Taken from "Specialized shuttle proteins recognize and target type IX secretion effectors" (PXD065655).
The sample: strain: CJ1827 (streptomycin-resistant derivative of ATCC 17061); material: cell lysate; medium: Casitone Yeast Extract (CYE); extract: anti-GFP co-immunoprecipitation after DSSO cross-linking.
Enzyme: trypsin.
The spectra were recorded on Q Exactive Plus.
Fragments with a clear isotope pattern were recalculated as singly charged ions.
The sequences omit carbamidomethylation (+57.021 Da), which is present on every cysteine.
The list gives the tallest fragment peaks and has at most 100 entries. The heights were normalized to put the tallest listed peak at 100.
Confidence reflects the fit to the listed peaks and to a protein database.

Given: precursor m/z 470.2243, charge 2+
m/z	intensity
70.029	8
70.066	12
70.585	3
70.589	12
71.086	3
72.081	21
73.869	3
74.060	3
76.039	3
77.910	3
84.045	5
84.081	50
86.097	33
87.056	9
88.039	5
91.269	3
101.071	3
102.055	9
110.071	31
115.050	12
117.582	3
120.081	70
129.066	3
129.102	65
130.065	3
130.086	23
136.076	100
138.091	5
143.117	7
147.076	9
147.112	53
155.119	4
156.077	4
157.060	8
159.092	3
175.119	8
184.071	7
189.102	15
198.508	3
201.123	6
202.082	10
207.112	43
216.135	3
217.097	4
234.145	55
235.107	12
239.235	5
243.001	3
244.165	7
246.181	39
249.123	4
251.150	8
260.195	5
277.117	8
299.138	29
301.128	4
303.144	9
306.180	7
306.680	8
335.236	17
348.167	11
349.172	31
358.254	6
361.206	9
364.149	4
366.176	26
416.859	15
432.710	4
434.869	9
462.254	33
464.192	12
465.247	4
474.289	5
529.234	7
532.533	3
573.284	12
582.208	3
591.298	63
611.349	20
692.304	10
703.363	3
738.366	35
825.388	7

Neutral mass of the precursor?
938.434 Da, from (m/z − 1.00728) × 2.

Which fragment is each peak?
147.112 y1, 234.145 y2, 349.172 y3, 462.254 y4, 591.298 y5, 738.366 y6, 115.050 b2, 202.082 b3, 129.102 y1-H2O, 130.086 y1-NH3, 216.135 y2-H2O, 573.284 y5-H2O, 432.710 y8-H2O 2+, 184.071 b3-H2O, 87.056 a2, 364.149 internal-SFE, 84.045 Imm-E-H2O, 84.081 Imm-K-NH3, 86.097 Imm-L/I, 88.039 Imm-D, 102.055 Imm-E, 120.081 Imm-F

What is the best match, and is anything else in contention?
GGSFEIDSK
Chance of being right: 0.99